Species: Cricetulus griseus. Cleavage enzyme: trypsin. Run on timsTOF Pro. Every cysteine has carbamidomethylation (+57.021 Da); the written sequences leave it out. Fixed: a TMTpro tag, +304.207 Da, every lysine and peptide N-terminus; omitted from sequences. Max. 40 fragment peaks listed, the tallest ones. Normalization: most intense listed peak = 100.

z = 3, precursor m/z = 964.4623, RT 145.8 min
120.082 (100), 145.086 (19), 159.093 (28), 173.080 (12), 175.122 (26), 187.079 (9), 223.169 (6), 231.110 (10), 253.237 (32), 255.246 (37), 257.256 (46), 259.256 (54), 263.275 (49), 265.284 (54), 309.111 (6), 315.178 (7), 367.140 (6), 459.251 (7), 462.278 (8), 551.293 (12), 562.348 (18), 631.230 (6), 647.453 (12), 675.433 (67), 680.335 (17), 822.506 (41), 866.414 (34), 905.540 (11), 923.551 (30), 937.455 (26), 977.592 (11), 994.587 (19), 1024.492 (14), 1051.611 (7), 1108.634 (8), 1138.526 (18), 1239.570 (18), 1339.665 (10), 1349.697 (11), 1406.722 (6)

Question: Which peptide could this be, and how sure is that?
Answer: SLGIFTAGGSGDGEVTNSAWETFQR
Match probability: 90%
Close rivals: n/a

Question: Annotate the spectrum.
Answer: {"immonium F": 120.08, "immonium W": 159.09, "y1": 175.12, "y4": 551.29, "b3": 562.35, "b4": 675.43, "y5": 680.34, "b5": 822.51, "y6": 866.41, "b6-H2O": 905.54, "b6": 923.55, "y7": 937.46, "b7": 994.59, "y8": 1024.49, "b8": 1051.61, "b9": 1108.63, "y9": 1138.53, "y10": 1239.57, "b12-H2O": 1349.70, "b13-H2O": 1406.72}

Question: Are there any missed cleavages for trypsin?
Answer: It has none.

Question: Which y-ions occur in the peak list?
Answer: y1, y4, y5, y6, y7, y8, y9 and y10.